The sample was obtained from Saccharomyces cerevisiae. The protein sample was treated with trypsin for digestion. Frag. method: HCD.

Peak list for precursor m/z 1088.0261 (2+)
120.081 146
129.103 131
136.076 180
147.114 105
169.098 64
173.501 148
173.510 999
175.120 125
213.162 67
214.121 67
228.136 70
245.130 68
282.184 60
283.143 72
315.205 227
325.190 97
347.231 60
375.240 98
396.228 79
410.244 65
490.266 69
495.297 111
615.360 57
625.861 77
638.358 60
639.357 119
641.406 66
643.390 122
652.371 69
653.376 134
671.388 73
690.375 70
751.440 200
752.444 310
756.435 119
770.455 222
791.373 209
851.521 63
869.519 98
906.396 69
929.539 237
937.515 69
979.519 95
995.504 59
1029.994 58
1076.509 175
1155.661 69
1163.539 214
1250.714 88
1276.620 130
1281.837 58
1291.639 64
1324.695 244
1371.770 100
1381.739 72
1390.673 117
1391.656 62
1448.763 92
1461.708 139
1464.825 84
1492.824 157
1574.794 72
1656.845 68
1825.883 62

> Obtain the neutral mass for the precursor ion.
First m/z − 1.00728, then × 2: 2174.038 Da.

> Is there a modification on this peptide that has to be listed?
None.

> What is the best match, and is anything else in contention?
- VNQSGDLANLSGLDWDDLSR 99%

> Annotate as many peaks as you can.
175.120,y1
214.121,b2
245.130,y2-NH3
375.240,y3
490.266,y4
791.373,y6
906.396,y7
1076.509,y9
1163.539,y10
1276.620,y11
1390.673,y12
1461.708,y13
1574.794,y14